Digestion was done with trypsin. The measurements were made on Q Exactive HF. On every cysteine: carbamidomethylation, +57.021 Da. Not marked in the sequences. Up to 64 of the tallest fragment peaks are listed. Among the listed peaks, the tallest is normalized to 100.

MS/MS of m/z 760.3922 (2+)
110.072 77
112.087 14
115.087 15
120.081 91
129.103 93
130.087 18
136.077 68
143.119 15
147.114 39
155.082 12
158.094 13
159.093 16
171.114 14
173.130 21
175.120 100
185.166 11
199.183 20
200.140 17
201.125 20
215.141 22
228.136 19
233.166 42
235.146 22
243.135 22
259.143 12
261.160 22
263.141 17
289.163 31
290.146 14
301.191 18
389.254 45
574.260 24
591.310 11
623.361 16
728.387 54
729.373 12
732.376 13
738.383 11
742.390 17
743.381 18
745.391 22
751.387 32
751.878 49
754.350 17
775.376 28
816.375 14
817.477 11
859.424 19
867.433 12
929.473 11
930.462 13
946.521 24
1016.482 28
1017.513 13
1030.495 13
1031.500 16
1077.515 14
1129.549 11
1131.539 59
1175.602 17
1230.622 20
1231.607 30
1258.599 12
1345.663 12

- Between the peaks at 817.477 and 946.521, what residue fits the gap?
  For a gap of 129.044, the match is glutamate (E), with residue mass 129.043.

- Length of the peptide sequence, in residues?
  13 residues in total.

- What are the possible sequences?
  * STRNDELLSDLTR: very high

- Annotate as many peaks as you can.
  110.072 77 none
112.087 14 Imm-R-17
115.087 15 none
120.081 91 none
129.103 93 none
130.087 18 none
136.077 68 none
143.119 15 none
147.114 39 none
155.082 12 none
158.094 13 y1-17
159.093 16 none
171.114 14 none
173.130 21 none
175.120 100 y1
185.166 11 none
199.183 20 none
200.140 17 none
201.125 20 none
215.141 22 none
228.136 19 none
233.166 42 none
235.146 22 none
243.135 22 none
259.143 12 y2-17
261.160 22 none
263.141 17 none
289.163 31 none
290.146 14 none
301.191 18 none
389.254 45 y3
574.260 24 b5
591.310 11 y5
623.361 16 none
728.387 54 none
729.373 12 none
732.376 13 none
738.383 11 none
742.390 17 none
743.381 18 none
745.391 22 none
751.387 32 precursor-18^2
751.878 49 precursor-17^2
754.350 17 none
775.376 28 none
816.375 14 b7
817.477 11 y7
859.424 19 none
867.433 12 none
929.473 11 b8
930.462 13 none
946.521 24 y8
1016.482 28 b9
1017.513 13 none
1030.495 13 none
1031.500 16 none
1077.515 14 none
1129.549 11 none
1131.539 59 b10
1175.602 17 y10
1230.622 20 none
1231.607 30 none
1258.599 12 none
1345.663 12 b12

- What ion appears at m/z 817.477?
  It is y7 at m/z 817.477: the last 7 residues (LLSDLTR), charge 1+.